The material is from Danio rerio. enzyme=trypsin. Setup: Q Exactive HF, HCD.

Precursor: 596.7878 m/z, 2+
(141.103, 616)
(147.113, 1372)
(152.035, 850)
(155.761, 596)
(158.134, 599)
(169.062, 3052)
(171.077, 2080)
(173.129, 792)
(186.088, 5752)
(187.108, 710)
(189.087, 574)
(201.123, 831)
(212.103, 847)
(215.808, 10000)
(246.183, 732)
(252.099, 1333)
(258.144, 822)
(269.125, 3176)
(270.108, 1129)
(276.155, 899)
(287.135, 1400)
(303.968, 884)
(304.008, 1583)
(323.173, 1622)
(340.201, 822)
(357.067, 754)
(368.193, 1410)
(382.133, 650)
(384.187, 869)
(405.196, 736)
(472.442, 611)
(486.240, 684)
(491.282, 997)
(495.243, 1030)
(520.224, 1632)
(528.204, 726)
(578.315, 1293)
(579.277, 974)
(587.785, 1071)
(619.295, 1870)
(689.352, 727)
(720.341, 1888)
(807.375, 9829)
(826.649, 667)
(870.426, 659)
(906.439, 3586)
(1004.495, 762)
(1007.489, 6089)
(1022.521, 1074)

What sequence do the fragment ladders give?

The precursor is at m/z 596.7878, its charge is 2+, and its neutral mass is 1191.561 Da.

From a start of water plus a proton (19.018), the y ions read from the C-terminal end:
y1 147.113: +128.095 = K
y2 276.155: +129.042 = E
y3 405.196: +129.041 = E
y4 520.224: +115.028 = D
y5 619.295: +99.071 = V
y6 720.341: +101.046 = T
y7 807.375: +87.034 = S
y8 906.439: +99.064 = V
y9 1007.489: +101.050 = T
How far from the last y ion to MH+? 185.08 = maybe A + N, or G + Q; order not shown

b ladder, read from the N-terminal end, beginning with a proton (1.007):
b2 186.088: +185.081 = maybe A + N, or G + Q; order not shown
b3 287.135: +101.047 = T

Result: <185.081>TVSTVDEEK, incomplete where a mass is shown.

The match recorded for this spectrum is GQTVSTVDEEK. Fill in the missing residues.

185.081 Da is GQ, whose residues add up to 185.080.
Whole peptide: calculated 1191.562 Da, measured 1191.561.

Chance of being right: 99%
Peak labels: 147.113 y(1); 276.155 y(2); 405.196 y(3); 520.224 y(4); 619.295 y(5); 720.341 y(6); 807.375 y(7); 906.439 y(8); 1007.489 y(9); 186.088 b(2); 287.135 b(3); 258.144 y(2)-H2O; 495.243 y(9)-H2O 2+; 169.062 b(2)-NH3; 269.125 b(3)-H2O; 270.108 b(3)-NH3; 368.193 b(4)-H2O; 587.785 prec-H2O 2+; 171.077 int(ST-H2O); 173.129 int(TV-CO); 187.108 int(VS); 189.087 int(ST); 201.123 int(TV)